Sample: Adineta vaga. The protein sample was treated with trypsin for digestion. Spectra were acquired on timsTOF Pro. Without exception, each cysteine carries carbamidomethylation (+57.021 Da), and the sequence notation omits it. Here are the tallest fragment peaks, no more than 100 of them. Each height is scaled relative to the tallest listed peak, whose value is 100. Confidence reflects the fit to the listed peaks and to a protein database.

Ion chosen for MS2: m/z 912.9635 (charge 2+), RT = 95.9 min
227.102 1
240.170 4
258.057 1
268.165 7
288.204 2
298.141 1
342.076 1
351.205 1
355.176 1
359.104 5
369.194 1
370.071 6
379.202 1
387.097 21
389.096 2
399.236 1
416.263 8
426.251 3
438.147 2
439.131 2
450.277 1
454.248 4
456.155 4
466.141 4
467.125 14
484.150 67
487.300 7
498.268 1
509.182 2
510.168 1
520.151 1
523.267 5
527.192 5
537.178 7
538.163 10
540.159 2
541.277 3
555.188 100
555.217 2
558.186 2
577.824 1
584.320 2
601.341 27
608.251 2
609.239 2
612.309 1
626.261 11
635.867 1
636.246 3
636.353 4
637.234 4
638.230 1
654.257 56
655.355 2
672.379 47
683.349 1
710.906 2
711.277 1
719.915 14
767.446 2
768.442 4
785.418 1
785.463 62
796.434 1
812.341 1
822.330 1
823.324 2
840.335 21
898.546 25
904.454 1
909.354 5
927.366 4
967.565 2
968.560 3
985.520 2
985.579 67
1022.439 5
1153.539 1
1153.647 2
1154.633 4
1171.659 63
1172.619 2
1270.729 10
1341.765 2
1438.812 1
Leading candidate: CN[Ammonia-loss]EPAVWSILANAQIR
Est. probability: 75%
Peak annotations: [(288.204, "y2"), (416.263, "y3"), (487.300, "y4"), (601.341, "y5"), (672.379, "y6"), (785.463, "y7"), (898.546, "y8"), (985.579, "y9"), (1171.659, "y10"), (1270.729, "y11"), (635.867, "y11++"), (1341.765, "y12"), (1438.812, "y13"), (719.915, "y13++"), (258.057, "b2"), (387.097, "b3"), (484.150, "b4"), (555.188, "b5"), (654.257, "b6"), (840.335, "b7"), (927.366, "b8"), (1153.539, "b10"), (399.236, "y3-NH3"), (584.320, "y5-NH3"), (655.355, "y6-NH3"), (768.442, "y7-NH3"), (967.565, "y9-H2O"), (968.560, "y9-NH3"), (1153.647, "y10-H2O"), (1154.633, "y10-NH3"), (577.824, "y10-NH3++"), (710.906, "y13-H2O++"), (370.071, "b3-NH3"), (466.141, "b4-H2O"), (467.125, "b4-NH3"), (537.178, "b5-H2O"), (538.163, "b5-NH3"), (636.246, "b6-H2O"), (637.234, "b6-NH3"), (822.330, "b7-H2O"), (909.354, "b8-H2O"), (1022.439, "b9-H2O"), (359.104, "a3"), (456.155, "a4"), (527.192, "a5"), (626.261, "a6"), (812.341, "a7"), (227.102, "internal-EP"), (268.165, "internal-PAV"), (298.141, "internal-EPA"), (454.248, "internal-PAVW"), (541.277, "internal-PAVWS")]